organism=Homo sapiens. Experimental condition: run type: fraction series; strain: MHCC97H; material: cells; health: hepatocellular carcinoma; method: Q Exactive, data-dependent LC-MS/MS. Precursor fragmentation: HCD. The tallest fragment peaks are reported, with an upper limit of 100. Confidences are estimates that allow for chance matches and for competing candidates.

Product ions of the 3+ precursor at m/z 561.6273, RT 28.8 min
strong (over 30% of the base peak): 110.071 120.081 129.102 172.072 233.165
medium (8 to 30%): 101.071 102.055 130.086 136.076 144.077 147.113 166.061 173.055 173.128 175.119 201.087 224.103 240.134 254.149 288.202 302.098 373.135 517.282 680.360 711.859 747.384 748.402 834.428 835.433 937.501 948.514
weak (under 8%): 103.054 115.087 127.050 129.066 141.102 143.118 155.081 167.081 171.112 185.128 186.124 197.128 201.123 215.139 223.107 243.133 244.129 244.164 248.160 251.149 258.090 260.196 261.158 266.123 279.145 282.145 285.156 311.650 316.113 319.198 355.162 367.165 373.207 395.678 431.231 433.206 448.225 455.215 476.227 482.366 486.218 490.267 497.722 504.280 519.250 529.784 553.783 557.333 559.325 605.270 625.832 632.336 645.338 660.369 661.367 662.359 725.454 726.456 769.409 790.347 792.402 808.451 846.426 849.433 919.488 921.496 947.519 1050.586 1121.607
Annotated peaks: 147.11 [y1 +K] | 248.16 [y2 +T] | 319.20 [y3 +A] | 680.36 [y6 +PTY] | 808.45 [y7 +K] | 937.50 [y8 +E] | 1050.59 [y9 +I] | 1121.61 [y10 +A] | 625.83 [y11++ +E] | 711.86 [y13++ +GD] | 261.16 [b2 +FI] | 433.21 [b4 +GD] | 129.10 [y1-H2O] | 130.09 [y1-NH3] | 662.36 [y6-H2O] | 919.49 [y8-H2O] | 517.28 [y9-NH3++] | 233.17 [a2] | 302.10 [int(GDE)] | 316.11 [int(DEA)] | 373.14 [int(GDEA)] | 490.27 [int(KPTY)] | 102.06 [Imm-E] | 120.08 [Imm-F] | 136.08 [Imm-Y]
Sequences that fit:
- FIGDEAIEKPTYATK 99%
Formula: C77H119N17O25
Cleavages seen: 10 of 14
From protein: Actin-related protein 3 (ACTR3, P61158)
Species: Homo sapiens
Neutral mass: 1681.860 Da